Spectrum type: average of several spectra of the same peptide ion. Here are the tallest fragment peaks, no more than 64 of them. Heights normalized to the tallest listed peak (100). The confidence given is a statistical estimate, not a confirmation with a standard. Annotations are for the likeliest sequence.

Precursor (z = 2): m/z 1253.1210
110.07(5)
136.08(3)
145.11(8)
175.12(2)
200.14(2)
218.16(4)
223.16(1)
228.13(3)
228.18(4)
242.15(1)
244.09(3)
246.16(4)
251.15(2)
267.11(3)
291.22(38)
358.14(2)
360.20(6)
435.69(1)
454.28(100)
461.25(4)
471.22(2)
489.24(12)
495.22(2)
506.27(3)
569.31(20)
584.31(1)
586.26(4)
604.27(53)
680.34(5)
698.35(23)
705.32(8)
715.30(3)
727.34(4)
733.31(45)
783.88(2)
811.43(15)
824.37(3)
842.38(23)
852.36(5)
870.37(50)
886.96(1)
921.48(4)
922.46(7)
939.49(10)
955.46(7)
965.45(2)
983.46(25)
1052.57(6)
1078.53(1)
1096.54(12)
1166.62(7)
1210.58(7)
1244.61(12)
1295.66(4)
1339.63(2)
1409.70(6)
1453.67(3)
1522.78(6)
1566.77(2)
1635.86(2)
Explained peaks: {"454.28": "y(2)", "604.27": "b(4)", "870.37": "b(6)", "733.31": "b(5)", "291.22": "y(1)", "983.46": "b(7)", "842.38": "a(6)", "698.35": "y(4)", "569.31": "y(3)", "811.43": "y(5)", "489.24": "b(3)", "1096.54": "b(8)", "1244.61": "prec-NH3++", "939.49": "y(6)", "705.32": "a(5)", "145.11": "tag ion", "955.46": "a(7)", "922.46": "y(6)-NH3", "1210.58": "b(9)", "1166.62": "y(8)", "1409.70": "y(10)", "1052.57": "y(7)", "1522.78": "y(11)", "360.20": "b(2)", "852.36": "b(6)-H2O", "110.07": "imm(H)", "680.34": "y(4)-H2O", "246.16": "b(1)", "1295.66": "y(9)", "921.48": "y(6)-H2O", "727.34": "b(11)++", "586.26": "b(4)-H2O", "218.16": "a(1)", "461.25": "a(3)", "1453.67": "b(11)", "244.09": "internal NE", "715.30": "b(5)-H2O", "136.08": "imm(Y)", "267.11": "internal EH", "228.13": "internal LN", "251.15": "internal HL", "1339.63": "b(10)", "783.88": "b(12)++", "471.22": "internal LNEN", "965.45": "b(7)-H2O", "495.22": "internal DEHL", "200.14": "internal LN-CO", "1635.86": "y(12)", "358.14": "internal NEN", "223.16": "internal HL-CO", "242.15": "internal IQ", "1078.53": "b(8)-H2O", "886.96": "y(13)++"}
Rank 1: [+144.1021]-TNEDEHLLNENIQIEDYK[+144.1021]
Confidence: 0.99
From protein: Inositol-3-phosphate synthase 1 (INO1, Q8I3Y8) | Protein positions: 516-533

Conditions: Organism: Plasmodium falciparum. The method of fragmentation was HCD.